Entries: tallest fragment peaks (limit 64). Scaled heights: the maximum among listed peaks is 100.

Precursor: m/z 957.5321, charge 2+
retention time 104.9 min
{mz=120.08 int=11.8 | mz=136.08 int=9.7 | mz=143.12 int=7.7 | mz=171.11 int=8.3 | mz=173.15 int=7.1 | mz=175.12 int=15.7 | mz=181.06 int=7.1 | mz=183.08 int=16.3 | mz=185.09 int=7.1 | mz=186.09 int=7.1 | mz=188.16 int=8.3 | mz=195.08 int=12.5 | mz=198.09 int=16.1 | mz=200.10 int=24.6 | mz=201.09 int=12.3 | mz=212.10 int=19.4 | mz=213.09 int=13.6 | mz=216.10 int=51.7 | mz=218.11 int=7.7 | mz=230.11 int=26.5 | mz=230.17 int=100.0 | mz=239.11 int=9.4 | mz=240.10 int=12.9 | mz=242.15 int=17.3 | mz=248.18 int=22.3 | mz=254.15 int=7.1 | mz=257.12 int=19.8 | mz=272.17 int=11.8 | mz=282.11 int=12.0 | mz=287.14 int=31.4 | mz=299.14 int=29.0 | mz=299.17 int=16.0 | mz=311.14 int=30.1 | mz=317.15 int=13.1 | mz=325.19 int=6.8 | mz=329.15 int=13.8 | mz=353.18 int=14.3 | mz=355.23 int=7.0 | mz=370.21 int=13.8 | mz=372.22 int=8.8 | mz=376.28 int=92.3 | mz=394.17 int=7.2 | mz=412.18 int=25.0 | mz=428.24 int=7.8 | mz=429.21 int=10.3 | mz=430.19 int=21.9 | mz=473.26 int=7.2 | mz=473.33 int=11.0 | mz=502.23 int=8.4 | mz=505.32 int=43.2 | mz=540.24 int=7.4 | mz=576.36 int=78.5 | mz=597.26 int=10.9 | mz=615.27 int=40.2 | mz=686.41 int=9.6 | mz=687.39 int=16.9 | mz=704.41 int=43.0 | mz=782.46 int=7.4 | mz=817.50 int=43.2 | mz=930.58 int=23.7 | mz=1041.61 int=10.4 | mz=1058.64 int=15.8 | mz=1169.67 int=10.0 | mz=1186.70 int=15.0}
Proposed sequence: [Acetyl]-ASQTQGIQQLLQAEK[TMT6plex]
Probability: 99%
Runners-up: -
Modifications: acetylation on the N-terminus and a TMT 6/10/11-plex tag on K15; Molecular formula: C79[13C]4H141N22[15N]O28; Calculated mass: 1913.0421 Da; Error: +3.9 ppm; Matched intensity: 79%; Species: Mus musculus; Residues the ladder does not order: A1-S2, Q5-G6
Fragment assignments:
{mz=120.08 int=11.8 [none] | mz=136.08 int=9.7 [none] | mz=143.12 int=7.7 [int. GI-28] | mz=171.11 int=8.3 [int. GI] | mz=173.15 int=7.1 [none] | mz=175.12 int=15.7 [none] | mz=181.06 int=7.1 [none] | mz=183.08 int=16.3 [b2-18] | mz=185.09 int=7.1 [none] | mz=186.09 int=7.1 [int. QG] | mz=188.16 int=8.3 [none] | mz=195.08 int=12.5 [none] | mz=198.09 int=16.1 [int. SQ-18] | mz=200.10 int=24.6 [int. QA] | mz=201.09 int=12.3 [b2] | mz=212.10 int=19.4 [int. QT-18] | mz=213.09 int=13.6 [none] | mz=216.10 int=51.7 [int. SQ] | mz=218.11 int=7.7 [none] | mz=230.11 int=26.5 [int. QT] | mz=230.17 int=100.0 [tag ion] | mz=239.11 int=9.4 [none] | mz=240.10 int=12.9 [none] | mz=242.15 int=17.3 [int. IQ] | mz=248.18 int=22.3 [none] | mz=254.15 int=7.1 [none] | mz=257.12 int=19.8 [int. QQ] | mz=272.17 int=11.8 [none] | mz=282.11 int=12.0 [none] | mz=287.14 int=31.4 [int. TQG] | mz=299.14 int=29.0 [int. SQT-18] | mz=299.17 int=16.0 [int. QGI] | mz=311.14 int=30.1 [b3-18] | mz=317.15 int=13.1 [int. SQT] | mz=325.19 int=6.8 [none] | mz=329.15 int=13.8 [b3] | mz=353.18 int=14.3 [none] | mz=355.23 int=7.0 [int. QLL] | mz=370.21 int=13.8 [int. IQQ] | mz=372.22 int=8.8 [none] | mz=376.28 int=92.3 [y1] | mz=394.17 int=7.2 [none] | mz=412.18 int=25.0 [b4-18] | mz=428.24 int=7.8 [none] | mz=429.21 int=10.3 [none] | mz=430.19 int=21.9 [b4] | mz=473.26 int=7.2 [none] | mz=473.33 int=11.0 [none] | mz=502.23 int=8.4 [none] | mz=505.32 int=43.2 [y2] | mz=540.24 int=7.4 [b5-18] | mz=576.36 int=78.5 [y3] | mz=597.26 int=10.9 [b6-18] | mz=615.27 int=40.2 [b6] | mz=686.41 int=9.6 [y4-18] | mz=687.39 int=16.9 [y4-17] | mz=704.41 int=43.0 [y4] | mz=782.46 int=7.4 [none] | mz=817.50 int=43.2 [y5] | mz=930.58 int=23.7 [y6] | mz=1041.61 int=10.4 [y7-17] | mz=1058.64 int=15.8 [y7] | mz=1169.67 int=10.0 [y8-17] | mz=1186.70 int=15.0 [y8]}

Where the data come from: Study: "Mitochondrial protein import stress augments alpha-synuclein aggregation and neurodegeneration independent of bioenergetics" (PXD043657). Taxonomy: Mus musculus. Protease used: trypsin. Instrument used: Orbitrap Fusion Lumos.